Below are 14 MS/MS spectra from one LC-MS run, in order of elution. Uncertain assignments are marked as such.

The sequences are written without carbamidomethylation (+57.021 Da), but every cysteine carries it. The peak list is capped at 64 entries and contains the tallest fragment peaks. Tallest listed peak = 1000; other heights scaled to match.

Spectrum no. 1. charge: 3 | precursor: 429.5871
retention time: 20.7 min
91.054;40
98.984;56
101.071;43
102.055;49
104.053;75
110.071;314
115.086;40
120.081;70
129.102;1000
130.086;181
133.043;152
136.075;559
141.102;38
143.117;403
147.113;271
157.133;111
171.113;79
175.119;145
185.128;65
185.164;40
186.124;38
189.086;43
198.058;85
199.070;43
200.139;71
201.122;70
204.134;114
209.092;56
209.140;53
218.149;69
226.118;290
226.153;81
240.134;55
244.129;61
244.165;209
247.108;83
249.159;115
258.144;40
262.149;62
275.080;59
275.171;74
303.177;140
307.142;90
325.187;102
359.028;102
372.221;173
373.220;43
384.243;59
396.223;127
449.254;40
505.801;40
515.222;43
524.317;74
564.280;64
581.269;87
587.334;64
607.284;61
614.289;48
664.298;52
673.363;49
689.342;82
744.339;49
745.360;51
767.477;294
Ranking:
* LYDKPQVAKPK (confidence 0.99)
Modified residues: none
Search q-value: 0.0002
From protein: dolichyl-diphosphooligosaccharide--protein glycotransferase (MEDL_23348, A0A8S3RIK5)
Species: Mytilus edulis
Labelled peaks:
imm. Q 101.071
y1-18 129.102
y1-17 130.086
imm. Y 136.075
y1 147.113
y2-18 226.153
y2 244.165
a2 249.159
int PQV 325.187
y7(2+) 384.243
int PQVA 396.223
y9(2+) 505.801
int PQVAK 524.317
y10(2+) 587.334
y7 767.477

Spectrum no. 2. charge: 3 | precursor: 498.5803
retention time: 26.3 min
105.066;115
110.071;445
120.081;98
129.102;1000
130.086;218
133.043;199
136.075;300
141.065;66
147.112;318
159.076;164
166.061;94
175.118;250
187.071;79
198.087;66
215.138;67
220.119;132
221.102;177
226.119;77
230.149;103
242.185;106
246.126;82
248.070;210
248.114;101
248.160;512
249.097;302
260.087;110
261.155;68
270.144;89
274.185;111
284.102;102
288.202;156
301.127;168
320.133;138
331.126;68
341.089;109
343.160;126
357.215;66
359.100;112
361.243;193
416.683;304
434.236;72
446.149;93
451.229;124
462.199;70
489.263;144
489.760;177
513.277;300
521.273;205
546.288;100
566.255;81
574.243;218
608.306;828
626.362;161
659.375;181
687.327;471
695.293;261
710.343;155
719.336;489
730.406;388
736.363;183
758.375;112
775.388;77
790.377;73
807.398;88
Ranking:
* LKDASGDAQSCITK (confidence 0.99)
Modified residues: only the fixed ones
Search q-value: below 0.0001
From protein: CD109 (MEDL_2887, A0A8S3PUP2)
Species: Mytilus edulis
Labelled peaks:
y1-18 129.102
y1-17 130.086
imm. C(cam) 133.043
y1 147.112
y2-18 230.149
b2 242.185
y2 248.160
int SGD 260.087
int DASG 331.126
b3 357.215
y3 361.243
int SCIT 462.199
y4 521.273
y5 608.306
b7 687.327
y6-17 719.336
y6 736.363
y7-17 790.377
y7 807.398

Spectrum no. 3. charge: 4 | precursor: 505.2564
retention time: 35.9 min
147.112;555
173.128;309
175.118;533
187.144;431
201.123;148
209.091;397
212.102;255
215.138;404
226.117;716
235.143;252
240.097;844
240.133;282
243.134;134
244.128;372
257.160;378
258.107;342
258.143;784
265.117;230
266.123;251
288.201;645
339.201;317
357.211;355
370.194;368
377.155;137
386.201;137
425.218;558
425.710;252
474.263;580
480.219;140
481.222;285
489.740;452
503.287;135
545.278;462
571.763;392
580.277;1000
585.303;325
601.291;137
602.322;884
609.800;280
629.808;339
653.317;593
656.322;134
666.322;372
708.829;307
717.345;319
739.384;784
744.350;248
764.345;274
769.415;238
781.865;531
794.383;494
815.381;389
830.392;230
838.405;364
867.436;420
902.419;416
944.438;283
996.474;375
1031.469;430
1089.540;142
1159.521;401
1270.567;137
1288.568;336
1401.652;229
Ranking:
* VDKLEQSEAVRTEEEQK (confidence 0.90)
Modified residues: none
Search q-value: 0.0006
From protein: Clathrin heavy chain (MEDL_5852, A0A8S3Q3R5)
Species: Mytilus edulis
Labelled peaks:
y1 147.112
y2-18 257.160
y2-17 258.143
int DKL 357.211
y3-18 386.201
y9(2+) 545.278
y10-17(2+) 601.291
y10(2+) 609.800
y11(2+) 653.317
y12-17(2+) 708.829
y12(2+) 717.345
y13(2+) 781.865
y14(2+) 838.405
y7-17 902.419
y9 1089.540

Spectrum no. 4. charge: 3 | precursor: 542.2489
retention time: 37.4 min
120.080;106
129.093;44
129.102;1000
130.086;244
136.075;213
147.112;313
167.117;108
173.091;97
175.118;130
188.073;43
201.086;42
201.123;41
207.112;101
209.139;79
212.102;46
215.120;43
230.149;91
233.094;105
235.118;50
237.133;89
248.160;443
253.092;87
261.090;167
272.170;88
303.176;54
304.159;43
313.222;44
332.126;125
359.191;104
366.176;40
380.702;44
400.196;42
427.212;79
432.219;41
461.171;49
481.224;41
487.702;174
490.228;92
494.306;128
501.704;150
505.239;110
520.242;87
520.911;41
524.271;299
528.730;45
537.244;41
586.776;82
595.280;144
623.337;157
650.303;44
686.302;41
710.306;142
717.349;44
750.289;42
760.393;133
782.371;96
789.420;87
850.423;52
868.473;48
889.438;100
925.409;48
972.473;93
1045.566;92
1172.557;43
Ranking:
* KMEAEM[+15.9949]EHVFETK (confidence 0.65)
* KM[+15.9949]EAEMEHVFETK (confidence 0.35)
Same sequence; the site is what is uncertain.
From protein: SEPT7 (MEDL_45425, A0A8S3TVI5)
Species: Mytilus edulis
Labelled peaks, assuming the first:
imm. F 120.080
y1-18 129.102
y1-17 130.086
y1 147.112
y2-18 230.149
y2 248.160
int MEA 332.126
y3-18 359.191
int EHV 366.176
y6(2+) 380.702
int MEAE 461.171
b8(2+) 501.704
y4 524.271
y5 623.337
y6 760.393
y7 889.438
y8-64 972.473
y10-64 1172.557

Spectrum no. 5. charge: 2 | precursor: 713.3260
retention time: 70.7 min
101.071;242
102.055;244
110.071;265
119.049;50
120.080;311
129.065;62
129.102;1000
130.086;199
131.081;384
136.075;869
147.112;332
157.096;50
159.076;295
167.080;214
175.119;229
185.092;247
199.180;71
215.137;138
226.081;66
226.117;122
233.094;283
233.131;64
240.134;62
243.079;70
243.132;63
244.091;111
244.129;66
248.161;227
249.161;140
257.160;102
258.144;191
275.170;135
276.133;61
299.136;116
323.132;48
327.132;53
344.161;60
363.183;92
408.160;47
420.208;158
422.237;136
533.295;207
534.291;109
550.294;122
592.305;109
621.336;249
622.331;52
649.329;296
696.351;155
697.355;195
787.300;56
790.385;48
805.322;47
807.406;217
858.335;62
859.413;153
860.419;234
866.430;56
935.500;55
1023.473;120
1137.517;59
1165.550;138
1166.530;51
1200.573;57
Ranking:
* EMDDKWAQFQK (confidence 0.99)
Modified residues: none
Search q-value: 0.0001
From protein: SEPT7 (MEDL_45425, A0A8S3TVI5)
Species: Mytilus edulis
Labelled peaks:
imm. Q 101.071
a1 102.055
imm. F 120.080
y1-18 129.102
y1-17 130.086
y1 147.112
a2 233.094
b2-18 243.079
y2-18 257.160
y2-17 258.144
y2 275.170
y3 422.237
y4 550.294
y5 621.336
b6-18 787.300
y6-17 790.385
b6 805.322
y6 807.406
b7-18 858.335
y7 935.500
y9 1165.550

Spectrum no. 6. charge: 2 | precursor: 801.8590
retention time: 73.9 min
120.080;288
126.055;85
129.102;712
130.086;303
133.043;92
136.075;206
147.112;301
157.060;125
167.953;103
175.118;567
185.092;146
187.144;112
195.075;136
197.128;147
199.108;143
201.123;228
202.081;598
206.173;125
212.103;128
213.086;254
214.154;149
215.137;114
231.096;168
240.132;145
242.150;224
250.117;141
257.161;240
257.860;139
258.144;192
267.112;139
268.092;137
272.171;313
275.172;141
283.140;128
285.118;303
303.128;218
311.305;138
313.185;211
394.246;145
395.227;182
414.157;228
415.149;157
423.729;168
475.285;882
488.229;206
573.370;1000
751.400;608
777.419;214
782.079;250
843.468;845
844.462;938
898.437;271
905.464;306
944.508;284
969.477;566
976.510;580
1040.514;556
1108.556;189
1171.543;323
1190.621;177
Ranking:
* SNTEMAAM[+15.9949]FESIQK (confidence 0.99)
Modified residues: oxidation on M8
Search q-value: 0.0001
From protein: CAND1 (MEDL_44298, A0A8S3TDR3)
Species: Mytilus edulis
Labelled peaks:
imm. F 120.080
y1-18 129.102
y1-17 130.086
y1 147.112
b2 202.081
y2-18 257.161
y2-17 258.144
y2 275.172
b3-18 285.118
b3 303.128
b4-18 414.157
b4-17 415.149
y4 475.285
y6 751.400
y7 898.437
y8 969.477
y9-64 976.510
y9 1040.514
y10 1171.543

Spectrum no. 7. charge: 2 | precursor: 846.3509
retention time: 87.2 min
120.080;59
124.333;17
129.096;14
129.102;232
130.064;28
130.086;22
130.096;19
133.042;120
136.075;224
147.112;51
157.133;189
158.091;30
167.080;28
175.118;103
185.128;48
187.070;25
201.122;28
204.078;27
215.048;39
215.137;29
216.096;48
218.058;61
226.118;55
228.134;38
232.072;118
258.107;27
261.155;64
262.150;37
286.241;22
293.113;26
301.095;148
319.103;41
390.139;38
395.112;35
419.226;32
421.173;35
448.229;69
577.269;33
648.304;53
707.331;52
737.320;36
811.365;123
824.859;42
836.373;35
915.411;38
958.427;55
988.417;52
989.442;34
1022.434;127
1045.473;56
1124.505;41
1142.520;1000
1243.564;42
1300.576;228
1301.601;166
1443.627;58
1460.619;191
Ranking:
* ACCGTPSFYAEWSR (confidence 0.99)
Modified residues: only the fixed ones
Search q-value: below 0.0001
Labelled peaks:
imm. F 120.080
imm. C(cam) 133.042
imm. Y 136.075
y1-17 158.091
y1 175.118
a2 204.078
int CG 218.058
b2 232.072
y2 262.150
int CGT-18 301.095
int CGT 319.103
y3 448.229
y4 577.269
y5 648.304
y6 811.365
y7 958.427
y8 1045.473
y9-18 1124.505
y9 1142.520
y10 1243.564
y11 1300.576
y12 1460.619

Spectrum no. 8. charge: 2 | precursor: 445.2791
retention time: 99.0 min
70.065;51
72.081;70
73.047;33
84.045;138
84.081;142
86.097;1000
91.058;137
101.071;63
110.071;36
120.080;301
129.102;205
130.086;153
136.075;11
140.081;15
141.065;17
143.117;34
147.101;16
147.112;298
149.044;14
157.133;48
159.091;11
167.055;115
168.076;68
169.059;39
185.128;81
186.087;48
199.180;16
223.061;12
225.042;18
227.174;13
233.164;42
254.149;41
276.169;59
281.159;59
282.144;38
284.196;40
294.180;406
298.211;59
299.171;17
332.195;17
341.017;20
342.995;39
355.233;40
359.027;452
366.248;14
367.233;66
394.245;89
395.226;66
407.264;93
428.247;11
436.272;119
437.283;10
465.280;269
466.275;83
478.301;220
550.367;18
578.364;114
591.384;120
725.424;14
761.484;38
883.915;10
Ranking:
* QGLLAIFK (confidence 0.99)
Modified residues: none
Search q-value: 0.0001
From protein: CTNNB1 (MEDL_30816, A0A8S3S9Q1)
Species: Mytilus edulis
Labelled peaks:
imm. Q-17 84.045
imm. K-17 84.081
imm. L/I 86.097
a1 101.071
imm. F 120.080
y1-18 129.102
y1-17 130.086
y1 147.112
int LA-28 157.133
b2-18 168.076
b2-17 169.059
int LA 185.128
b2 186.087
int LL-28 199.180
int LL 227.174
y2-18 276.169
b3-18 281.159
b3-17 282.144
int GLL 284.196
y2 294.180
int LLA 298.211
b3 299.171
int AIF 332.195
int GLLA 355.233
b4-18 394.245
b4-17 395.226
y3 407.264
p-18(2+) 436.272
b5-18 465.280
y4 478.301
b6-18 578.364
y5 591.384
y7 761.484

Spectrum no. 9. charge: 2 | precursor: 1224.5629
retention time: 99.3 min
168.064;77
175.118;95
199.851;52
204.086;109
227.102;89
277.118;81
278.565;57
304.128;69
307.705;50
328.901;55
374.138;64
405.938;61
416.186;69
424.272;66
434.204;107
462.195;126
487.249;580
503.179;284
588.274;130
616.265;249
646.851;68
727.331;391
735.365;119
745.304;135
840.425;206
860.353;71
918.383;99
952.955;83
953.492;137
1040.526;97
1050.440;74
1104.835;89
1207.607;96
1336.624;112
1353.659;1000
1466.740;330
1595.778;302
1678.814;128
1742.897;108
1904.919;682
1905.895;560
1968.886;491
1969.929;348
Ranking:
* GTGTYPEM[+15.9949]EIEPSSLLSSSYQR (confidence 0.90)
Modified residues: oxidation on M8
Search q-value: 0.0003
From protein: Vitellogenin (MEDL_8662, A0A8S3QDI8)
Species: Mytilus edulis
Labelled peaks:
y1 175.118
int PE 227.102
int PEM[+15.9949] 374.138
b5-18 462.195
int PEM[+15.9949]E 503.179
y6 727.331
int PEM[+15.9949]EIE 745.304
y7 840.425
y8 953.492
y9 1040.526
y11-17 1207.607
y12-17 1336.624
y12 1353.659
y13 1466.740
y14 1595.778
y15-64 1678.814
y17-64 1904.919
y17 1968.886

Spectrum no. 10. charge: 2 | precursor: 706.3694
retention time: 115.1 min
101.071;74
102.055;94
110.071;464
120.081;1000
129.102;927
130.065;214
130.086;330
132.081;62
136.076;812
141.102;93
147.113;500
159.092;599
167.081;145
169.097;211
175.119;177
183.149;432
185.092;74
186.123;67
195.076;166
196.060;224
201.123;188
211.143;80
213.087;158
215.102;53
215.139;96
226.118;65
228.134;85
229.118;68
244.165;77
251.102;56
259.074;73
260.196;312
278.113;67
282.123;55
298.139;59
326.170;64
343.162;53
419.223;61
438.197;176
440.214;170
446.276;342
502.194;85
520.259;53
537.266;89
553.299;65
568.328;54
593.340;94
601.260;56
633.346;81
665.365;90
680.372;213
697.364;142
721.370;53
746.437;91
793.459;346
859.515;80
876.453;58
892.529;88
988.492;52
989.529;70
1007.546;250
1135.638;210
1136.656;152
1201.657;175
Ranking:
* EM[+15.9949]KDVLSFWLK (confidence 0.99)
Modified residues: oxidation on M2
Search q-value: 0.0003
Labelled peaks:
a1 102.055
imm. F 120.081
y1-18 129.102
y1-17 130.086
y1 147.113
imm. W 159.092
int LS 201.123
b2-64 213.087
int DV 215.102
b2-18 259.074
y2 260.196
y3 446.276
b4-18 502.194
y9(2+) 568.328
y4 593.340
b5-18 601.260
y5 680.372
p-18(2+) 697.364
y6 793.459
y7 892.529
y8 1007.546
y9 1135.638

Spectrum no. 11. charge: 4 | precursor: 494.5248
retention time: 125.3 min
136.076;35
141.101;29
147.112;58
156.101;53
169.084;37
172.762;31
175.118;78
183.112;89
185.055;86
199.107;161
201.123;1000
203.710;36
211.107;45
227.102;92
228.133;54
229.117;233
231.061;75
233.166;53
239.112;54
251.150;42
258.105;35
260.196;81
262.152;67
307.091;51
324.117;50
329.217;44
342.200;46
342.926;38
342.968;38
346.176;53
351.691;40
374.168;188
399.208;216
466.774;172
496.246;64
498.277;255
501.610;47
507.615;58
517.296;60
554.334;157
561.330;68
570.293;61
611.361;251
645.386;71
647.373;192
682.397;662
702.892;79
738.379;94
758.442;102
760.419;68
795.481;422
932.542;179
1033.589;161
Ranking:
* DLINPEFLTHLALVHSR (confidence 0.99)
Modified residues: none
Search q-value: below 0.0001
From protein: glutamate synthase (ferredoxin) (MEDL_12458, A0A8S3QPV7)
Species: Mytilus edulis
Labelled peaks:
y1 175.118
int PE-28 199.107
a2 201.123
b2-18 211.107
int PE 227.102
int IN 228.133
b2 229.117
int TH 239.112
int HL 251.150
y2 262.152
b3 342.200
int PEF 374.168
y3 399.208
y8(2+) 466.774
y4 498.277
y9(2+) 517.296
y5 611.361
y11(2+) 647.373
y6 682.397
y12-18(2+) 702.892
y13(2+) 760.419
y7 795.481
y8 932.542
y9 1033.589

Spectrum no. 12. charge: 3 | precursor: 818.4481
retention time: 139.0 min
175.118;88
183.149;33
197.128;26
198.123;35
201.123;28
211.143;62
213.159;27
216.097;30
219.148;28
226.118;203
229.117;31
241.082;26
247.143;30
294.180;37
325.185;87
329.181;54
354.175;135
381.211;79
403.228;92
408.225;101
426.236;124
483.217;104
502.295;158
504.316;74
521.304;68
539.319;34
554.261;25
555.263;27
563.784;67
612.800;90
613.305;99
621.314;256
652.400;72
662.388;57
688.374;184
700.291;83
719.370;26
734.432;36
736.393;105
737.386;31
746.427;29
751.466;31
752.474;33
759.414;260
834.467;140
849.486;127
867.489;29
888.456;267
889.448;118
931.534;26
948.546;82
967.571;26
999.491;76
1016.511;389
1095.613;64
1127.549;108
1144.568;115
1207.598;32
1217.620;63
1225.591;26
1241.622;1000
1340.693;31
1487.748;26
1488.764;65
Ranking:
* GGTPINTIIVFVPQQEAWVVER (confidence 0.99)
Modified residues: none
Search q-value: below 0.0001
From protein: Uncharacterized protein C16G5.07c,Stomatin-like protein 2, mitochondrial (MEDL_5440, A0A8S3Q175)
Species: Mytilus edulis
Labelled peaks:
y1 175.118
int PI-28 183.149
int VP 197.128
int PQ-28 198.123
int VE-28 201.123
int PI 211.143
int IV 213.159
b3 216.097
int VF-28 219.148
int PQ 226.118
int VE 229.117
int VF 247.143
int PIN 325.185
int INT 329.181
int PQQ 354.175
y3 403.228
b5-18 408.225
b5 426.236
int PQQE 483.217
y4 502.295
int PINTI 539.319
y9-18(2+) 563.784
y10-17(2+) 612.800
y10-17(2+) 13C 613.305
y10(2+) 621.314
int PINTII 652.400
y5 688.374
b8-18 736.393
b8-17 737.386
y6 759.414
b9-18 849.486
b9 867.489
y7 888.456
b10-18 948.546
y8-17 999.491
y8 1016.511
b11-18 1095.613
y9-17 1127.549
y9 1144.568
y10 1241.622
y11 1340.693
y12 1487.748

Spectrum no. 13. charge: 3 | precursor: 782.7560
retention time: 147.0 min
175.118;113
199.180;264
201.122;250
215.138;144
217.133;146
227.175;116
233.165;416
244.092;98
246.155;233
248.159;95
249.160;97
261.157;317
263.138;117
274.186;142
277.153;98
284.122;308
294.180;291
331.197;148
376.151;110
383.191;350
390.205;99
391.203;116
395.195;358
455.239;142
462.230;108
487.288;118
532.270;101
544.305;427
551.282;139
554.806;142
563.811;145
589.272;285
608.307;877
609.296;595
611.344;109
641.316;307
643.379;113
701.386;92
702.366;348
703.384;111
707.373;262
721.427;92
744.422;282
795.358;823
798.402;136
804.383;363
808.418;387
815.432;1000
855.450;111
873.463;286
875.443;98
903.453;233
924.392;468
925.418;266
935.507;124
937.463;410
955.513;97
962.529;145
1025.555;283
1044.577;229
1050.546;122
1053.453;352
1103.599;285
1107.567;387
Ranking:
* LLLM[+15.9949]DVNPLTLGIETVGGVM[+15.9949]TK (confidence 0.99)
Modified residues: oxidation on M4 and oxidation on M20
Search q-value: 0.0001
Labelled peaks:
a2 199.180
b2 227.175
y2 248.159
y3-64 331.197
int LM[+15.9949]D 376.151
y3 395.195
b4 487.288
y6-64 544.305
y5 551.282
y6 608.307
y7-64 643.379
b6 701.386
y7 707.373
y8-64 744.422
b7-17 798.402
y8 808.418
b7 815.432
y9-64 873.463
y9 937.463
b9 1025.555
y10 1050.546
y11 1107.567

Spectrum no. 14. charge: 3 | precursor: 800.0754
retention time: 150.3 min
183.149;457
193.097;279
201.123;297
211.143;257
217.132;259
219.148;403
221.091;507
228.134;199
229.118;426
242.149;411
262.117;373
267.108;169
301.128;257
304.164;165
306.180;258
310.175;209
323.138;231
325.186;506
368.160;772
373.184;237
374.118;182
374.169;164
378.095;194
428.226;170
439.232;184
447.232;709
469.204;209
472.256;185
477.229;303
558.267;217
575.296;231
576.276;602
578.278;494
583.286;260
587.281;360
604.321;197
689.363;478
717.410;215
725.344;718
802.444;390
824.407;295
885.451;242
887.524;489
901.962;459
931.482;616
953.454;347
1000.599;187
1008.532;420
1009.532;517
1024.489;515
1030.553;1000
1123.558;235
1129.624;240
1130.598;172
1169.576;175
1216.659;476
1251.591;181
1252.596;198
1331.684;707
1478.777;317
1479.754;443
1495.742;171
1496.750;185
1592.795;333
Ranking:
* YGFVEPLNFDSVVELIEHYK (confidence 0.90)
Modified residues: none
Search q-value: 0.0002
From protein: PIK3R1_2_3 (MEDL_24458, A0A8S3S046)
Species: Mytilus edulis
Labelled peaks:
a2 193.097
b2 221.091
int GFV 304.164
y2 310.175
int PLN 325.186
b3 368.160
y3 447.232
int PLNF 472.256
y4-18 558.267
y4 576.276
int PLNFD 587.281
y5 689.363
y6 802.444
y15(2+) 901.962
y7 931.482
y8 1030.553
y9 1129.624
y10 1216.659
y11 1331.684
y13 1592.795
Probable co-eluting peptide: IQWFLSQPFQVAEVFTGSEGK, 3+, precursor 800.08. Ions: b2 242.149, b3 428.226, y5 477.229, b4 575.296, y6 578.278, y7 725.344, y8 824.407, y9 953.454, y10 1024.489, y11 1123.558, y14 1495.742

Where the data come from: Sample: Mytilus edulis. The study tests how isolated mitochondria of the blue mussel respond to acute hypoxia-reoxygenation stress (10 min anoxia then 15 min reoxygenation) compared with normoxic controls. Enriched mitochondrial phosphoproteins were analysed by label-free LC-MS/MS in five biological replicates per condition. The sample: material: digestive gland mitochondria; extract: phosphoprotein enrichment; treatment: hypoxia-reoxygenation (10 min anoxia, 15 min reoxygenation). The protease here was trypsin. The instrument in this experiment was Q Exactive.